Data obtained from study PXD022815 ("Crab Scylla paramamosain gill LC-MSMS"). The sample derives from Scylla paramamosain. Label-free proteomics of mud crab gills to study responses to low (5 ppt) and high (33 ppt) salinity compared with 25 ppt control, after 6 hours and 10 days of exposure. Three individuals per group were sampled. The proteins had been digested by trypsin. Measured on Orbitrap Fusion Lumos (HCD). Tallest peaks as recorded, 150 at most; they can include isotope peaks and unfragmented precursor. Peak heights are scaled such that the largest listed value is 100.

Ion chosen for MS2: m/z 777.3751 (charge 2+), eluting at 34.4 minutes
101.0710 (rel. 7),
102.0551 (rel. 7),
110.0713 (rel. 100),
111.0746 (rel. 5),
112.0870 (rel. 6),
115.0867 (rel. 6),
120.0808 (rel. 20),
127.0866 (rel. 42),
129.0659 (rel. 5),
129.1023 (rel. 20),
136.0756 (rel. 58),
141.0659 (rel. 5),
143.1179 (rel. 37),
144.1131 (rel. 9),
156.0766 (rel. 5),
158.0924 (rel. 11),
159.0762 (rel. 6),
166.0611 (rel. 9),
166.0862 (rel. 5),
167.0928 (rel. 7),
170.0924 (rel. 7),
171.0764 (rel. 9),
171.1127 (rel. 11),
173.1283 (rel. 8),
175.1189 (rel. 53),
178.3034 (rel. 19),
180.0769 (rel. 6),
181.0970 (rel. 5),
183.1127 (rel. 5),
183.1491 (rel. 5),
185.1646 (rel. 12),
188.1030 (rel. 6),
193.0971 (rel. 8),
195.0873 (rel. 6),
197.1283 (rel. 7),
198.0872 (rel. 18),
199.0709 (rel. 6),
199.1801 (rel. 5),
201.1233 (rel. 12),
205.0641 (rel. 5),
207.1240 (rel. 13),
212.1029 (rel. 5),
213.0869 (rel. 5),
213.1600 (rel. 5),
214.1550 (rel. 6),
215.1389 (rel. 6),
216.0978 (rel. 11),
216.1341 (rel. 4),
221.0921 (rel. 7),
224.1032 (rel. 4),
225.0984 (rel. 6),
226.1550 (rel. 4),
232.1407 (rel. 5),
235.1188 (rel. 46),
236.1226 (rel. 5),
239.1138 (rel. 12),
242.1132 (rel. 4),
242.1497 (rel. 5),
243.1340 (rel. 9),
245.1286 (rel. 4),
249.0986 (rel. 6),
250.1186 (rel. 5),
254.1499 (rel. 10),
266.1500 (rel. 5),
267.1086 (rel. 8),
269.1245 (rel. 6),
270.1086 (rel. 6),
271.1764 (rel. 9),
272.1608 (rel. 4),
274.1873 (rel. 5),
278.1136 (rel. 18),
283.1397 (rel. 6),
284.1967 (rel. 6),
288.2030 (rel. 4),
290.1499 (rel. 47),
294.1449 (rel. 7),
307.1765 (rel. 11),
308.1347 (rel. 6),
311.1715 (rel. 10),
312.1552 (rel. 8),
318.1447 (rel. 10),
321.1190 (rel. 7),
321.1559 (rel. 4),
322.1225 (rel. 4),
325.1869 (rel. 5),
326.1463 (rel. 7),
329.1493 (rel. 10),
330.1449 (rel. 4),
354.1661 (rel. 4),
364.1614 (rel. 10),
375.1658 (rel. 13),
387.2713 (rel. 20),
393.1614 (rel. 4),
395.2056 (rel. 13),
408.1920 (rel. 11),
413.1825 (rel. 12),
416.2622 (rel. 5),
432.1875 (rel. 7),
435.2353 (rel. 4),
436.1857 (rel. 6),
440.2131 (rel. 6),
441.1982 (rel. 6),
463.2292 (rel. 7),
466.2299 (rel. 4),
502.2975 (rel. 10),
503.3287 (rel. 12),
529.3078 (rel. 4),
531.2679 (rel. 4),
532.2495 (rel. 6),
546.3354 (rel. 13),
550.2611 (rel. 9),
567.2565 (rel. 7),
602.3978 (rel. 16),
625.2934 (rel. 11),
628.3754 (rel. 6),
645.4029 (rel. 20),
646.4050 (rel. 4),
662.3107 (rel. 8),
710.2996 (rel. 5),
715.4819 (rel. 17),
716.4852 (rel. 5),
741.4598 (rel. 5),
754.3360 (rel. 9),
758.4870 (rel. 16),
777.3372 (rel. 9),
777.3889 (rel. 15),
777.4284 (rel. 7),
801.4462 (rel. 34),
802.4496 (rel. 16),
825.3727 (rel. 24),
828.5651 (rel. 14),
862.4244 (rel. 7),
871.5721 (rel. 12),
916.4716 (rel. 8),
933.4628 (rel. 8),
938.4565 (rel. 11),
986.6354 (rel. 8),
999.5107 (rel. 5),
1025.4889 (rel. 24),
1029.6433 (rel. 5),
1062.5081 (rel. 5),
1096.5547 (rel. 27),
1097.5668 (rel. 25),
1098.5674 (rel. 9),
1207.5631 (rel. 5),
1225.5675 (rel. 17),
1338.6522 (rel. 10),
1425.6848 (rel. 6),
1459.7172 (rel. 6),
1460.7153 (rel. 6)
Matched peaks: 395.2056 = y3 +GRY, 625.2934 = y5 +TE, 754.3360 = y6 +E, 825.3727 = y7 +A, 938.4565 = y8 +L, 1025.4889 = y9 +S, 1225.5675 = y11 +EA, 1338.6522 = y12 +L, 1425.6848 = y13 +S, 216.0978 = b2 +QS, 321.1559 = y2-NH3, 1207.5631 = y11-H2O, 198.0872 = b2-H2O, 199.0709 = b2-NH3, 311.1715 = b3-H2O, 312.1552 = b3-NH3, 440.2131 = b4-H2O, 441.1982 = b4-NH3, 101.0710 = a1, 188.1030 = a2, 254.1499 = internal ASL-H2O, 272.1608 = internal ASL, 102.0551 = imm E, 112.0870 = imm R-NH3, 136.0756 = imm Y
Peptide candidates:
1. QSLEASLAETEGRY 99%
PTMs: none
Chemical formula: C65H104N18O26
Theoretical neutral mass: 1552.7369 Da
Matched intensity: 18%
Protein: Keratin, type I cytoskeletal 10 (KRT10, P13645)
Organism: Homo sapiens
Termini: one end was not made by the enzyme